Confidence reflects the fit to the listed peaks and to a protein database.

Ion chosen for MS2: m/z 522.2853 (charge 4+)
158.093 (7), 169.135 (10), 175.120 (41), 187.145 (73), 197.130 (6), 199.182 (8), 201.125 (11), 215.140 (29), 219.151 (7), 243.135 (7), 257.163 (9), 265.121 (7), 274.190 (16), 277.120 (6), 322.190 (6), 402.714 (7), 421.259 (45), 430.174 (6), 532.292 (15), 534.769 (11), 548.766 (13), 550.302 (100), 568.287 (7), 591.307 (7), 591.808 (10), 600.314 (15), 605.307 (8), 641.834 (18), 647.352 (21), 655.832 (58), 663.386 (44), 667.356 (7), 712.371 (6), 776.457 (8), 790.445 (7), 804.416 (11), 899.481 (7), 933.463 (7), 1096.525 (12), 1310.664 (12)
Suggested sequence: TLYEHVRPEGQILEFVR
Estimated confidence: high
Close rivals: none in contention
Matched intensity: 72%; Bonds covered: 10 of 16; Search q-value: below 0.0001; Species: Bombyx mori; Measured neutral mass: 2085.112 Da; Order not fixed by the main ion series: T1-L2, Y3-E4, H5-R7, P8-G10
Peak identities:
m/z 550.302: y4
m/z 187.145: a2
m/z 655.832: b11++
m/z 421.259: y3
m/z 663.386: y5
m/z 175.120: y1
m/z 215.140: b2
m/z 274.190: y2
m/z 532.292: y4-H2O
m/z 1310.664: b11
m/z 591.808: b10++
m/z 257.163: y2-NH3
m/z 158.093: y1-NH3
m/z 790.445: y13++
m/z 243.135: internal LE
m/z 899.481: b7
m/z 712.371: b12++
m/z 277.120: internal EF
m/z 430.174: internal YEH
m/z 197.130: b2-H2O

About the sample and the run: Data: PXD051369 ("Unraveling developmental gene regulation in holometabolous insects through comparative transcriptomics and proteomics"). The sample derives from Bombyx mori. Experimental condition: material: whole animal; time: egg, freshly laid (white); stage: egg. Digestion protease: trypsin. Mass spectrometer: Orbitrap Exploris 480. Fragmentation method: HCD.